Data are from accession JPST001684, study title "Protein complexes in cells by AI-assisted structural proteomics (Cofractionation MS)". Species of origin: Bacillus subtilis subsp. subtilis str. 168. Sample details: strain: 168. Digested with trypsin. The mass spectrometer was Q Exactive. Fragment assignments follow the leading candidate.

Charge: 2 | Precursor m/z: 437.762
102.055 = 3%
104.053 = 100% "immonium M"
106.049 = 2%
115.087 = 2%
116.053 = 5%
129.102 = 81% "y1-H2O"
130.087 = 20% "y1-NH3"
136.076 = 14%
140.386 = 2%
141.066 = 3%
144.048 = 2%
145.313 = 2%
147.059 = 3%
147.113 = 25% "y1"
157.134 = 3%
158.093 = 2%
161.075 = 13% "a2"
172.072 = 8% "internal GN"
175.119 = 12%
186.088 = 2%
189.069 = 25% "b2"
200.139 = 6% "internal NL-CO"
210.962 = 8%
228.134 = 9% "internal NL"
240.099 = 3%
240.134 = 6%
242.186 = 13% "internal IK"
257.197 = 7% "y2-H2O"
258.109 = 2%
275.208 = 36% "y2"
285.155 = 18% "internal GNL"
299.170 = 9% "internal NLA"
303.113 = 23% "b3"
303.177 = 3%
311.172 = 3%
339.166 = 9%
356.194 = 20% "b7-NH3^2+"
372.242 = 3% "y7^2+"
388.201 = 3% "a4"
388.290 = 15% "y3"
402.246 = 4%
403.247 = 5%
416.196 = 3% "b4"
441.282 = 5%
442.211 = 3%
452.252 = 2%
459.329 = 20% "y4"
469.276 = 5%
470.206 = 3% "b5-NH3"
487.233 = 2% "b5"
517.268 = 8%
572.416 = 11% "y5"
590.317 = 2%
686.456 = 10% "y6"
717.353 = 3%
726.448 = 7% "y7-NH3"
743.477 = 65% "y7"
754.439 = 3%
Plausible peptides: {"MGNLAIKK": "very strong, 99%"}
PTMs: none
Formula: C38H71N11O10S
Explained intensity: 81%
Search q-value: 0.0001
Source protein: Acetyl-coenzyme A synthetase (acsA, P39062)
Precursor neutral mass: 873.509 Da